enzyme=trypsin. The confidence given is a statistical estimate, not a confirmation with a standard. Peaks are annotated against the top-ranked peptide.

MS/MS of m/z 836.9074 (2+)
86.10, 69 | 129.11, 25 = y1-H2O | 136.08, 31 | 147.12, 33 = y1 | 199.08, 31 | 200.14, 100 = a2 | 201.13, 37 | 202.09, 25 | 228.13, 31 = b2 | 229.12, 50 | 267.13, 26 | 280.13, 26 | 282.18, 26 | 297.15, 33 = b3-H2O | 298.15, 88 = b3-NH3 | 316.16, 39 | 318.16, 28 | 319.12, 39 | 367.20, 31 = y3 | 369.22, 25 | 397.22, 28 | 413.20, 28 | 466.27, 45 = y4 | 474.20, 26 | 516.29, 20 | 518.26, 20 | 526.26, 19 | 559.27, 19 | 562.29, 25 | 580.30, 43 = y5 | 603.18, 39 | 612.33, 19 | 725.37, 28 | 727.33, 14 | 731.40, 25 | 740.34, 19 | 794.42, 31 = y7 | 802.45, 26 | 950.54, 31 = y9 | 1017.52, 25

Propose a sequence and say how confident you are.
NISNMYGVTLNVGYK
Posterior probability: 99%

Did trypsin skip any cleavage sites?
None.

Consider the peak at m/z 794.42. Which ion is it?
Ion y7 is the peak at m/z 794.42: the last 7 residues (TLNVGYK), charge 1+.

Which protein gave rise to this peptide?
Hop family outer membrane protein HopJ/HopK (hopJ, A0A7K1P273, Helicobacter pylori), residues 187 to 201.